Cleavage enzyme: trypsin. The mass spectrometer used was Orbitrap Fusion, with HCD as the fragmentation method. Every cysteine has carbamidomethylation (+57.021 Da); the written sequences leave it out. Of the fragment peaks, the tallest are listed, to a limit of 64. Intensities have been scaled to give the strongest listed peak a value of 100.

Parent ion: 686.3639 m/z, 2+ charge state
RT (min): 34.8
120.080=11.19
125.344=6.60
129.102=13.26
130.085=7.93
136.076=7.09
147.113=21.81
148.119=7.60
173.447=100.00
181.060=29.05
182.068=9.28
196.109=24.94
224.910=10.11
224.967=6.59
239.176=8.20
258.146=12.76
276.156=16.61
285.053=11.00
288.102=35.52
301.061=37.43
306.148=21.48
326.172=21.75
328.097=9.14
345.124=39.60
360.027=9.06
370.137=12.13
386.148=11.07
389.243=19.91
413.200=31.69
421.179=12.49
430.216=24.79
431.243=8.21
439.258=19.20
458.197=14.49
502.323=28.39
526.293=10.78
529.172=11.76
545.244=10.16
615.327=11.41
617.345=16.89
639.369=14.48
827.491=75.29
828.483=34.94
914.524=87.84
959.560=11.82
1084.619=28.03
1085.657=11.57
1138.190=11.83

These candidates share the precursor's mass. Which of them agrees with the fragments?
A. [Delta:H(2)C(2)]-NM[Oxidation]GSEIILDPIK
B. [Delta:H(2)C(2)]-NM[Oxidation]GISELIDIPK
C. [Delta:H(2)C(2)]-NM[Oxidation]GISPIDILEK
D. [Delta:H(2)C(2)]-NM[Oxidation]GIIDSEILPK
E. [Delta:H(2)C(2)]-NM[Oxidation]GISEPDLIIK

[Delta:H(2)C(2)]-NM[Oxidation]GISPIDILEK, labeled C. How many b and y ions does each candidate match? 4 for A, 7 for B, 11 for C, 5 for D and 7 for E.

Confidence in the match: 0.90
Annotated peaks: y8+ (914.524), y7+ (827.491), b3+ (345.124), b2+ (288.102), y4+ (502.323), y10+ (1084.619), y1+ (147.113), internal PID (326.172), y3+ (389.243), internal PIDI (439.258), y5+ (617.345), y2+ (276.156), y1-H2O+ (129.102), y2-H2O+ (258.146), b5+ (545.244), b3-NH3+ (328.097), y1-NH3+ (130.085)